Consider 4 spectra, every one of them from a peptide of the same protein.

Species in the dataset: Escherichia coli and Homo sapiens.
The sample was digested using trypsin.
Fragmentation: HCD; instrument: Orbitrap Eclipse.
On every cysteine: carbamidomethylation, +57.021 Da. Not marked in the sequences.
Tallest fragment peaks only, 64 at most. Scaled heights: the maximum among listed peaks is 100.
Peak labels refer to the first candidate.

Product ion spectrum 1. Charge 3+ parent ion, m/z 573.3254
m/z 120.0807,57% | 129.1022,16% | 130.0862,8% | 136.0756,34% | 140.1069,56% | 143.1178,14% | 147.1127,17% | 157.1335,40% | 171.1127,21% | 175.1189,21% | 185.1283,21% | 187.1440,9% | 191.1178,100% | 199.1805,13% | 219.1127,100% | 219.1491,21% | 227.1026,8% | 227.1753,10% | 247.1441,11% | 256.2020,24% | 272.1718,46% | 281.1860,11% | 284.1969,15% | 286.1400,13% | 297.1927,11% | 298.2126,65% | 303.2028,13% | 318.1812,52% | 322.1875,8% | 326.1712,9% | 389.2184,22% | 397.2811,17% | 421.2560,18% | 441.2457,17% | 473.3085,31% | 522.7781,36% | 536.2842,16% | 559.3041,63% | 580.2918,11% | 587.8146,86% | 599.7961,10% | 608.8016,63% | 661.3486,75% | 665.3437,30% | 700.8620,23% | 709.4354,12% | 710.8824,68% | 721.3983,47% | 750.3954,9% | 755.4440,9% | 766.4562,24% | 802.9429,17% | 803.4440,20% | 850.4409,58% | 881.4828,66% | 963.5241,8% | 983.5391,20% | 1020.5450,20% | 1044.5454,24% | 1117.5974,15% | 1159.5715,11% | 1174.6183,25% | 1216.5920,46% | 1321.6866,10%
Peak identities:
mz,ion
175.1189,y1
322.1875,y2
421.2560,y3
536.2842,y4
721.3983,y6
850.4409,y7
963.5241,y8
1020.5450,y9
1117.5974,y10
559.3041,y10^2
1174.6183,y11
587.8146,y11^2
1321.6866,y12
661.3486,y12^2
710.8824,y13^2
802.9429,y14^2
298.2126,b2
397.2811,b3
755.4440,b7
281.1860,b2-NH3
120.0807,imm. F
803.4440,y14^2 13C
What it could be: {"IK[Propionyl]VFGPGIEGKDVFR": "90%"}

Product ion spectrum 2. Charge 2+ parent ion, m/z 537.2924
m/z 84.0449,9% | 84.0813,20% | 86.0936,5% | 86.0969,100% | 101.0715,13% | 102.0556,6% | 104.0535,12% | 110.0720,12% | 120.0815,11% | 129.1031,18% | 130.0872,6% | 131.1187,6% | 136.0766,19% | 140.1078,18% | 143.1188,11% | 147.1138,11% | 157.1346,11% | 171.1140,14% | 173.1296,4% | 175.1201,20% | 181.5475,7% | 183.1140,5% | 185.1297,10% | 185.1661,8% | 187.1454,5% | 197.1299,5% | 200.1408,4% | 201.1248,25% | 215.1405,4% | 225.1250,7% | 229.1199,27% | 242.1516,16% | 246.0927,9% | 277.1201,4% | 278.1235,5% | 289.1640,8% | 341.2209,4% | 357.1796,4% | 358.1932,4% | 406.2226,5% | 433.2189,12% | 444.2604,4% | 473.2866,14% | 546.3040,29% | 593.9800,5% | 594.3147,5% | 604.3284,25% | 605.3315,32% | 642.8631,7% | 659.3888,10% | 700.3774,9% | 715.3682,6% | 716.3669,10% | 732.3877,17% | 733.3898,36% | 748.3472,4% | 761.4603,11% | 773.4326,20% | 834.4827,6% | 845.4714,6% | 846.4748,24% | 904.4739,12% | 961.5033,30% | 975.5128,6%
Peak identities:
mz,ion
175.1201,y1
289.1640,y2
473.2866,y3
604.3284,y4
732.3877,y5
845.4714,y6
229.1199,b2
201.1248,a2
357.1796,int DIQ
84.0449,imm. Q-NH3
86.0969,imm. L/I
101.0715,imm. Q
104.0535,imm. M
What it could be: {"IDIQMK[Propionyl]NR": "90%"}

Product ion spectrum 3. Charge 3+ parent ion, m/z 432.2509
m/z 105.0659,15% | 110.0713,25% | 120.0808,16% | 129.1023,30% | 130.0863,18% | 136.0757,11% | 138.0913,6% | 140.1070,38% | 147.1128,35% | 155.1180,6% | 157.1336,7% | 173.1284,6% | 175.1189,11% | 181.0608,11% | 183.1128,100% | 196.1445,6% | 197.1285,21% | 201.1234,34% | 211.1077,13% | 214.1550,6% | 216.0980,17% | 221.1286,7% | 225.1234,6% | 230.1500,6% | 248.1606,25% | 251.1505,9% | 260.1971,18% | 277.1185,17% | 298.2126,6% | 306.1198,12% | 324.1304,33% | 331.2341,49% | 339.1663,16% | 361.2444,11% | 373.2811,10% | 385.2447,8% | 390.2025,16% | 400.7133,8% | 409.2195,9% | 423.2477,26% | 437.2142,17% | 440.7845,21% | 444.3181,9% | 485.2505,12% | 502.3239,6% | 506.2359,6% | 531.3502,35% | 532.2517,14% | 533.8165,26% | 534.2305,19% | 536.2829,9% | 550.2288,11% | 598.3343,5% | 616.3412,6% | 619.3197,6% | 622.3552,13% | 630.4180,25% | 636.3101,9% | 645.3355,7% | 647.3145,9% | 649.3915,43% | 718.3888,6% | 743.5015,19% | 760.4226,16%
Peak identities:
mz,ion
147.1128,y1
331.2341,y2
444.3181,y3
531.3502,y4
630.4180,y5
743.5015,y6
440.7845,y7^2
533.8165,y9^2
129.1023,y1-H2O
130.0863,y1-NH3
211.1077,b2-H2O
534.2305,b5-H2O
647.3145,b6-H2O
201.1234,a2
306.1198,int GEH-H2O
324.1304,int GEH
385.2447,int SIK[Propionyl]
437.2142,int GEHL
110.0713,imm. H
What it could be: {"EVGEHLVSIK[Propionyl]K": "90%"}

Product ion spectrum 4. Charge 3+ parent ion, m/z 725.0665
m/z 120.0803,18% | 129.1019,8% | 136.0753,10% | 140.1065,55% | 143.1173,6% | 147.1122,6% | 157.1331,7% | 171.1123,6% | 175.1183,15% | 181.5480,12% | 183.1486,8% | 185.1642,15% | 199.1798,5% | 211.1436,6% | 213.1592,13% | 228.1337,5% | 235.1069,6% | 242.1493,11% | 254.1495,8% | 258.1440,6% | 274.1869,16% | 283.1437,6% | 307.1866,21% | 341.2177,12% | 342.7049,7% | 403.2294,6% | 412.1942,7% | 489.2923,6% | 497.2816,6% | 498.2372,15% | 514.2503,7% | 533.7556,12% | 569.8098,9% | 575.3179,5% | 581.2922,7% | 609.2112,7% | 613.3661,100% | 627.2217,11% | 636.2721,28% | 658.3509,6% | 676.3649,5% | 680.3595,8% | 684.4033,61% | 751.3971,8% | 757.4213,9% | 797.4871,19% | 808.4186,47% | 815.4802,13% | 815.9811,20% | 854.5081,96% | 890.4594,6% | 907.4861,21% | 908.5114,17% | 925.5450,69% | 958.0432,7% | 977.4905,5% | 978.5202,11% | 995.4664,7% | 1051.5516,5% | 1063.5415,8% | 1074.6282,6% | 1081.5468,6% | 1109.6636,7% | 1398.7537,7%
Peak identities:
mz,ion
175.1183,y1
274.1869,y2
403.2294,y3
613.3661,y5
307.1866,y5^2
684.4033,y6
342.7049,y6^2
797.4871,y7
854.5081,y8
925.5450,y9
1109.6636,y10
1398.7537,y13
213.1592,b2
341.2177,b3
575.3179,b5
676.3649,b6
890.4594,b8
977.4905,b9
908.5114,y9-NH3
658.3509,b6-H2O
757.4213,b7-H2O
185.1642,a2
143.1173,int GL-CO
171.1123,int GL
183.1486,int PL-CO
211.1436,int PL
235.1069,int SF
242.1493,int LQ
120.0803,imm. F
What it could be: {"VLQSFTVDSSK[Propionyl]AGLAPLEVR": "90%"}

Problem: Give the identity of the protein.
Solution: Filamin-B (FLNB, O75369, Homo sapiens).